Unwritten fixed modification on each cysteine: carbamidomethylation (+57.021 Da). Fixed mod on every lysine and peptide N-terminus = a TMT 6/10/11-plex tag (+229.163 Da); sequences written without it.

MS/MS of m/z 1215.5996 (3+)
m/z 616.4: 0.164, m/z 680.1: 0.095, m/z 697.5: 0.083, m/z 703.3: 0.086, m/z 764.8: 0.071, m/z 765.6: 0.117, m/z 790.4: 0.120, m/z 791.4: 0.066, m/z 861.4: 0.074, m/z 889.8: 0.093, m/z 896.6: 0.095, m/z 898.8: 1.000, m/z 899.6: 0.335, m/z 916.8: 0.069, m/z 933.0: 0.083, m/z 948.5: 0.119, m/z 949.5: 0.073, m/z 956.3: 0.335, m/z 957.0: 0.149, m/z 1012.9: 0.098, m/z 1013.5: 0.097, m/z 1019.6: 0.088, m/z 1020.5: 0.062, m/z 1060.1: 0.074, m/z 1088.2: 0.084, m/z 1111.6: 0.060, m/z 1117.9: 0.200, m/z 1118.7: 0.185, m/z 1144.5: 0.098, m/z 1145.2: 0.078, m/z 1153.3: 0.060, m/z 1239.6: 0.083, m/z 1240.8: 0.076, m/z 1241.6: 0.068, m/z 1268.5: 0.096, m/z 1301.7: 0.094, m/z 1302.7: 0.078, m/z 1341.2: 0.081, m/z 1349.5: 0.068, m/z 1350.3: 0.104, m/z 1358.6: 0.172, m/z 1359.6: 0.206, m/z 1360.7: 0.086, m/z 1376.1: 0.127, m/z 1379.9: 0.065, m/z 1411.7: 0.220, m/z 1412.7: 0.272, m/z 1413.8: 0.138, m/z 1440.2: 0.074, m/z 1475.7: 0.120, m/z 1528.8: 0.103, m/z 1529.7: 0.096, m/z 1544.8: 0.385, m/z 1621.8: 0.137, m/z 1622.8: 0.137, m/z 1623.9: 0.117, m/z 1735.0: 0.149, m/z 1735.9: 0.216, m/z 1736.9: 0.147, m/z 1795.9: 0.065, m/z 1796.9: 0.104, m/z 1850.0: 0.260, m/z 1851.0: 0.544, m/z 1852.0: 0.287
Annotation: y6 (616.4), y7 (703.3), y8 (790.4), y9 (861.4), y10 (948.5), y11 (1019.6), y14 (1301.7), y15 (1358.6), y15++ (680.1), y17 (1528.8), y17++ (764.8), y20 (1795.9), y20++ (898.8), y21++ (956.3), y22++ (1012.9), y24++ (1117.9), b4 (697.5), b7 (896.6), b10 (1111.6), b12 (1239.6), b14 (1411.7), b16 (1621.8), b17 (1735.0), b18 (1850.0), b23++ (1144.5), b28++ (1349.5), b37++ (1735.9), y23-H2O++ (1060.1), y8 iso1 (791.4), y10 iso1 (949.5), y11 iso1 (1020.5), y14 iso1 (1302.7), y17 iso1 (1529.7), b16 iso1 (1622.8)
Call: SPPWAGAGGTGAGDPILDPGLGLGPGQASASSPDDGGR (90%)
PTMs: only the fixed ones; Chemical formula: C153[13C]4H243N44[15N]O55; Intensity explained: 53%; Bond coverage: 18 of 37; Protein's organism: Homo sapiens; Measured neutral mass: 3643.777 Da

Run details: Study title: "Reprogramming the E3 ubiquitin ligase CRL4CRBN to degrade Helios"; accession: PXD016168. The sample is from Homo sapiens. Sample conditions: run type: fraction series; strain: Jurkat; material: cells; health: T-cell acute lymphoblastic leukemia cell line; time: 4 hours; tmt channels: vehicle (DMSO) x3, ALV1 1 µM, ALV2 1 µM; fraction: 8. The peptides result from digestion with trypsin. Fragmentation by CID; spectra measured on Orbitrap Fusion Lumos. Fragments were measured at unit resolution, so match them within 0.5 m/z.